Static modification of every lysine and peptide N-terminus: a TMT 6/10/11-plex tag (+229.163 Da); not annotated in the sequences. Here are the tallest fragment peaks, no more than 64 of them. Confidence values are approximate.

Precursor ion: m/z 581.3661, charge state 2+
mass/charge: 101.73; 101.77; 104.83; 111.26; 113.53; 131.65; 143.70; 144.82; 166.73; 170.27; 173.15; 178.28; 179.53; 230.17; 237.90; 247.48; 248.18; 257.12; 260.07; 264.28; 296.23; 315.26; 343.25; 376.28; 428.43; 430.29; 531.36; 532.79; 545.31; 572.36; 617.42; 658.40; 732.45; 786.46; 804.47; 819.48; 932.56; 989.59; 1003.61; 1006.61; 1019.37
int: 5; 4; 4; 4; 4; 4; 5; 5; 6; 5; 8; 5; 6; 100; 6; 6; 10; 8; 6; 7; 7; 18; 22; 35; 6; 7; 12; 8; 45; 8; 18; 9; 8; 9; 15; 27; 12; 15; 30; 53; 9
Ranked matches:
- ISDAVAK (80%)
Neutral mass: 1160.718 Da
Ions assigned:
tag ion: 230.17
a1: 315.26
b1: 343.25
y1: 376.28
b2: 430.29
b3: 545.31
prec-H2O++: 572.36
y4: 617.42
y5: 732.45
b6: 786.46
y6: 819.48

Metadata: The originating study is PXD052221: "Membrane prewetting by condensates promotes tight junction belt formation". Organism(s): Canis lupus familiaris. Recorded for this sample: strain: MDCK-II. Digestion: trypsin. The mass spectrometer used for acquisition was Orbitrap Fusion Lumos.